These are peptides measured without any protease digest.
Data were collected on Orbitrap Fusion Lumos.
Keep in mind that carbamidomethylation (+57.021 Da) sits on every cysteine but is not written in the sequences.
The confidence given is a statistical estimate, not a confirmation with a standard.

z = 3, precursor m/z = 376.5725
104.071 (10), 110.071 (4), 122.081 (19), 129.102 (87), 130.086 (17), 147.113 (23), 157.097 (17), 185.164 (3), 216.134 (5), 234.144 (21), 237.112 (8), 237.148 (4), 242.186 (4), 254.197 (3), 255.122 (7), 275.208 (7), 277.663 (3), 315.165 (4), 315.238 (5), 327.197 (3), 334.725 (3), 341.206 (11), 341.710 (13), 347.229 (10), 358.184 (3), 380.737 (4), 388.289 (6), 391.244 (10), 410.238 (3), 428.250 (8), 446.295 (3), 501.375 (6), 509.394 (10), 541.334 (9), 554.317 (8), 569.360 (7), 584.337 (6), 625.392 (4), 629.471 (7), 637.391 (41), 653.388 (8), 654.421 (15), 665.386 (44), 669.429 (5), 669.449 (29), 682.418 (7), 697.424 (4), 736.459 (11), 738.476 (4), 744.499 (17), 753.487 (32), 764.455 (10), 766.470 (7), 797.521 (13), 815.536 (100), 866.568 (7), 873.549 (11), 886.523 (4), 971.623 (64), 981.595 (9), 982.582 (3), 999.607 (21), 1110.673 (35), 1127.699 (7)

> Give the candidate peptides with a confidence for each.
KLRFHVLSK
Reliability: 99%
Competing matches: n/a

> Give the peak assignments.
129.102	y1-H2O+
665.386	b5-NH3+
147.113	y1+
999.607	y8+
234.144	y2+
130.086	y1-NH3+
654.421	a5+
341.710	b5++
764.455	b6-NH3+
391.244	b6++
347.229	y3+
981.595	b8+
554.317	int(LRFH)
682.418	b5+
1127.699	p+
216.134	y2-H2O+
110.071	immonium H
886.523	y7+
242.186	b2+
446.295	y4+
982.582	y8-NH3+

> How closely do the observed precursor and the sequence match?
Calculated m/z: 376.5731; error: -1.6 ppm.